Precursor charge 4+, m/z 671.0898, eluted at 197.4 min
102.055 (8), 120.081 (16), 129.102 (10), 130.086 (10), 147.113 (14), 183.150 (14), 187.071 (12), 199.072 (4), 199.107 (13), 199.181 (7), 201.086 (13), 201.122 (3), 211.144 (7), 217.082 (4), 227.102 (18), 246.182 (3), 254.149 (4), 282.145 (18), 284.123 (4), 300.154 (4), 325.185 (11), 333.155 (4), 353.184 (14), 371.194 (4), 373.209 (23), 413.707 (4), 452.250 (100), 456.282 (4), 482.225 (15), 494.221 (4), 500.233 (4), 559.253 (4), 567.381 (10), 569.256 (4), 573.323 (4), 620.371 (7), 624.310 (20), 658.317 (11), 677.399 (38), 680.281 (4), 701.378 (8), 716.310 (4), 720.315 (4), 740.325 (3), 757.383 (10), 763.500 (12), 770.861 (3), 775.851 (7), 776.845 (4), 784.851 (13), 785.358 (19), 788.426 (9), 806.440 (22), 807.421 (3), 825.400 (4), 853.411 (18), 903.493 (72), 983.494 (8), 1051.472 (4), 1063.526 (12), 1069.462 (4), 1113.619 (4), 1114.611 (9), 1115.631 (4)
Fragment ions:
- y1 +K, 147.113
- y2 +V, 246.182
- y5 +FQV, 620.371
- y6 +G, 677.399
- y7 +E, 806.440
- y8 +P, 903.493
- y8++, 452.250
- y10 +PL, 1113.619
- b2 +EG, 187.071
- b3 +L, 300.154
- b4 +A, 371.194
- b5 +E, 500.233
- b7 +SE, 716.310
- b14++, 784.851
- y1-H2O, 129.102
- y1-NH3, 130.086
- y4-NH3, 456.282
- y7-H2O, 788.426
- b3-H2O, 282.145
- b4-H2O, 353.184
- b5-H2O, 482.225
- b6-H2O, 569.256
- b14-H2O++, 775.851
- a1, 102.055
- int LP-CO, 183.150
- int ES-H2O, 199.072
- int EP-CO, 199.107
- int AE, 201.086
- int LP, 211.144
- int ES, 217.082
- int EP, 227.102
- int PEG, 284.123
- int GFQ, 333.155
- int PEGFQ, 559.253
- int PEGFQV, 658.317
- int PMIC(cam)HT, 740.325
- F immonium, 120.081
- b14++ isotope, 785.358
Interpretation: EGLAESEPMIC(cam)HTLPLPEGFQVVK
Confidence in the match: 99%
Modified residues: carbamidomethylation on C11
Formula: C119H189N29O37S2
Calculated mass: 2680.3241 Da
Error: +2.2 ppm
Explained intensity: 73%
Protein match: Transcriptional repressor CTCF (CTCF, P49711)
Species: Homo sapiens
Measured neutral mass: 2680.330 Da
Residues the ladder does not order: E1-G2, S6-E7, P8-L14, P15-L16, F20-V22

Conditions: Source species: Homo sapiens. For digestion, trypsin was used. Fragmented by HCD.